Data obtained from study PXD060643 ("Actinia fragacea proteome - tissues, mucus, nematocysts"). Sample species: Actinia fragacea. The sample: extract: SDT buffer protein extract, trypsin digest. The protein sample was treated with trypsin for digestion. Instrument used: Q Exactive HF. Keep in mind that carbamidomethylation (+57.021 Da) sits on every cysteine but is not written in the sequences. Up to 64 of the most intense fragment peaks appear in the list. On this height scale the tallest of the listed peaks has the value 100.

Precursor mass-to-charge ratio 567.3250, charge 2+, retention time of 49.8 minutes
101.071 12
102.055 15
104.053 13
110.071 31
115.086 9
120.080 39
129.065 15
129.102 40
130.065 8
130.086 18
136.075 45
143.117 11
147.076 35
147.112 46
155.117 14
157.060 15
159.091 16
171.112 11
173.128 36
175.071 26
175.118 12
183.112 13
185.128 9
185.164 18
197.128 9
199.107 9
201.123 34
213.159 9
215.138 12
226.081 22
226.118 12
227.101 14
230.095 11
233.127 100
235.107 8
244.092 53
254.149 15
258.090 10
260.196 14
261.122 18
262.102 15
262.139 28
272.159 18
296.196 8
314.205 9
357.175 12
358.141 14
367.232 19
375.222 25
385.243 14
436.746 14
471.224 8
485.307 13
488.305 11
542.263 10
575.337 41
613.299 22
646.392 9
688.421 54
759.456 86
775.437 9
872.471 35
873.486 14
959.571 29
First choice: SSSLALSLIDK
Est. probability: 0.99
PTMs: none
Monoisotopic mass: 1132.6340 Da
Matched intensity: 44%
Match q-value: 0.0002
Precursor neutral mass: 1132.635 Da
Specificity: one end was not made by the enzyme
Order taken from the database: none
Annotation: 129.102 (y(1)-H2O); 130.086 (y(1)-NH3); 147.076 (a(2)); 147.112 (y(1)); 157.060 (b(2)-H2O); 175.071 (b(2)); 244.092 (b(3)-H2O); 254.149 (SLA-H2O internal); 262.102 (b(3)); 262.139 (y(2)); 272.159 (SLA internal); 296.196 (LSL-H2O internal); 314.205 (LSL internal); 357.175 (b(4)-H2O); 375.222 (y(3)); 385.243 (SLAL internal); 488.305 (y(4)); 575.337 (y(5)); 688.421 (y(6)); 759.456 (y(7)); 959.571 (y(9))